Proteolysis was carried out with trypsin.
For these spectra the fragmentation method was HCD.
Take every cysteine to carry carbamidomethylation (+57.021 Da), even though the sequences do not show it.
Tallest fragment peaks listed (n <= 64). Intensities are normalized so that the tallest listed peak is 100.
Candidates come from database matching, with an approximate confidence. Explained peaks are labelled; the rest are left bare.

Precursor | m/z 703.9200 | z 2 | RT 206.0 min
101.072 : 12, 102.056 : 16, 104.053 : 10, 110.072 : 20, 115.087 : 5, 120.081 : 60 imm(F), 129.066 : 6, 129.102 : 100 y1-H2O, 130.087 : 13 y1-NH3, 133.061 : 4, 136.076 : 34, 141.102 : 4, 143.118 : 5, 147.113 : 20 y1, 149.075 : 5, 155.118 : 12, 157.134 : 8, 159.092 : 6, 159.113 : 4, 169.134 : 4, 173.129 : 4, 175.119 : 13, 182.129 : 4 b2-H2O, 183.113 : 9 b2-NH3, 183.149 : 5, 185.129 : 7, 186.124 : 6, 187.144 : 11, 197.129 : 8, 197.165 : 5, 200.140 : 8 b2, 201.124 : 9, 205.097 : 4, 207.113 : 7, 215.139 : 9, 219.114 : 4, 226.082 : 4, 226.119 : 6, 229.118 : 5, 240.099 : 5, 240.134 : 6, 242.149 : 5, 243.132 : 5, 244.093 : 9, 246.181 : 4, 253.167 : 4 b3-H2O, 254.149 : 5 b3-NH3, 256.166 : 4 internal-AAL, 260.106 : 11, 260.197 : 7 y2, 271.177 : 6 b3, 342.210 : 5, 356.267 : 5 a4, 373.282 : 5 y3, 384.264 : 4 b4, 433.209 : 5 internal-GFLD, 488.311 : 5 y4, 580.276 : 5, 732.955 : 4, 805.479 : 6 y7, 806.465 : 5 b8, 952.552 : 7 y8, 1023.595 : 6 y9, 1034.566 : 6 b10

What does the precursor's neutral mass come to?
Multiplying (m/z − 1.00728) by 2 gives a neutral mass of 1405.825 Da.

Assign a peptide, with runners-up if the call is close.
KAALAFGFLDLLK (very likely, 90%)

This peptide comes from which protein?
Integrator complex subunit 14 (INTS14, Q96SY0), residues 442 to 454.

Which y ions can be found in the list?
y1, y2, y3, y4, y7, y8 and y9.

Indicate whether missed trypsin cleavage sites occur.
missed=1; after K1.